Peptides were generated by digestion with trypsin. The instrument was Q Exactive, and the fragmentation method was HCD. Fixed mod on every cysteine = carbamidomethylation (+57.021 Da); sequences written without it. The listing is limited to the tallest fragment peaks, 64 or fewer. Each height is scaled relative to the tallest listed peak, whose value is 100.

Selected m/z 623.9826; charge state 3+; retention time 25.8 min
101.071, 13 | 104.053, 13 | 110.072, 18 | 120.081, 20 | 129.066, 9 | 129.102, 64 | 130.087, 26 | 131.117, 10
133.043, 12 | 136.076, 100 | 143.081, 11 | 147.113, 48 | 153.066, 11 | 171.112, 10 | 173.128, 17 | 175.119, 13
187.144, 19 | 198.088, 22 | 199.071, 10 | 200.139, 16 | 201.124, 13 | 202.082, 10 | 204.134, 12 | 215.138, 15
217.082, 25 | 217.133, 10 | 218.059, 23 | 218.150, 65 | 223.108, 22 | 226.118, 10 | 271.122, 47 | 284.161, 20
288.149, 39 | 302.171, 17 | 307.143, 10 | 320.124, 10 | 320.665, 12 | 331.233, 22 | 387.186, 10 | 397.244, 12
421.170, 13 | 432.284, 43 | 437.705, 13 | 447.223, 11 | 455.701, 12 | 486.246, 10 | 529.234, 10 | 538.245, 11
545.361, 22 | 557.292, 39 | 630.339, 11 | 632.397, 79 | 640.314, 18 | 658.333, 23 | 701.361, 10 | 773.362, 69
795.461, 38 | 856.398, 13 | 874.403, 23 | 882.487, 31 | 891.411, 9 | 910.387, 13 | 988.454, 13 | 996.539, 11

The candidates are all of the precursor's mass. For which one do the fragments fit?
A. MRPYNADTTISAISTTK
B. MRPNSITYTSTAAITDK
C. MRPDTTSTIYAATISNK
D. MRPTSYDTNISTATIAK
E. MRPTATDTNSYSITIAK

E
Per candidate, the matched b and y ions number 2 for A, 2 for B, 2 for C, 6 for D and 19 for E.

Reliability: 99%
Peaks accounted for: 136.076 -> immonium Y; 632.397 -> y6; 773.362 -> b7; 218.150 -> y2; 129.102 -> y1-H2O; 147.113 -> y1; 271.122 -> b2-NH3; 432.284 -> y4; 288.149 -> b2; 557.292 -> b5; 795.461 -> y7; 882.487 -> y8; 130.087 -> y1-NH3; 217.082 -> TD internal; 658.333 -> b6; 874.403 -> b8; 545.361 -> y5; 331.233 -> y3; 284.161 -> SIT-H2O internal; 187.144 -> IT-CO internal; 640.314 -> b6-H2O; 302.171 -> SIT internal; 200.139 -> y2-H2O; 215.138 -> IT internal; 201.124 -> y2-NH3; 437.705 -> b8++; 856.398 -> b8-H2O; 988.454 -> b9; 104.053 -> immonium M; 320.665 -> b6-H2O++; 630.339 -> a6; 538.245 -> b10++; 996.539 -> y9; 529.234 -> b10-H2O++; 387.186 -> b7++; 202.082 -> NS internal; 199.071 -> TD-H2O internal; 486.246 -> b4